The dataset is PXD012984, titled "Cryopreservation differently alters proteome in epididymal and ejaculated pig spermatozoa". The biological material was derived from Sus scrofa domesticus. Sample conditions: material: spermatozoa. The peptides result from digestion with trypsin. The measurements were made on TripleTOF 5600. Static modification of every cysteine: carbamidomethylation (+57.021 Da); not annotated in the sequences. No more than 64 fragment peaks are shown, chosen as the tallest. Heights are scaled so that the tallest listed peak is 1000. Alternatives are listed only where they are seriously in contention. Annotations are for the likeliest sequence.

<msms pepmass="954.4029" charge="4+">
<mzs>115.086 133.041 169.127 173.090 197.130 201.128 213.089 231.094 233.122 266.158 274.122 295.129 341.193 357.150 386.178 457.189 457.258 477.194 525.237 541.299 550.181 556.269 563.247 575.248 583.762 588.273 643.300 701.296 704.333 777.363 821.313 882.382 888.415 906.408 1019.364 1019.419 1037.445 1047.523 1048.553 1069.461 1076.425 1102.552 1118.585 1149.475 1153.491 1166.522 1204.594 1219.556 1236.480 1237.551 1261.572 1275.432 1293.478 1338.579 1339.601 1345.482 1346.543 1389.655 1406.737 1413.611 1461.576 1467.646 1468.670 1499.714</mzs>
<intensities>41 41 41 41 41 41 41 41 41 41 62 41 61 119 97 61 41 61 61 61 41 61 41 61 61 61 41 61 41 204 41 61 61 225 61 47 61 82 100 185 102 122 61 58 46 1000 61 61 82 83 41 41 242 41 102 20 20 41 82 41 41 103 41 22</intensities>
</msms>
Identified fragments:
- 777.36: y7
- 906.41: y8
- 1069.46: y9
- 1166.52: y10
- 583.76: y10++
- 1237.55: y11
- 1467.65: y13
- 1261.57: y23++
- 197.13: b2
- 556.27: b6
- 643.30: b7
- 1019.42: b10
- 1076.43: b11
- 1293.48: b13
- 1461.58: b15
- 575.25: y10-NH3++
- 1219.56: y11-H2O
- 882.38: y16-NH3++
- 173.09: internal TA
- 231.09: internal ET
- 274.12: internal CL
- 477.19: internal PYES
- 133.04: Imm-C(cam)
Proposed sequence: VPGSSQSCSEGCGPAGCPVCLAEETAPYESLNACGR
Posterior probability: 90%
Chemical formula: C152H240N46O59S5
Mass error: +0.7 ppm
Share of listed intensity explained: 56%
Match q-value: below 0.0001
Measured neutral mass: 3813.582 Da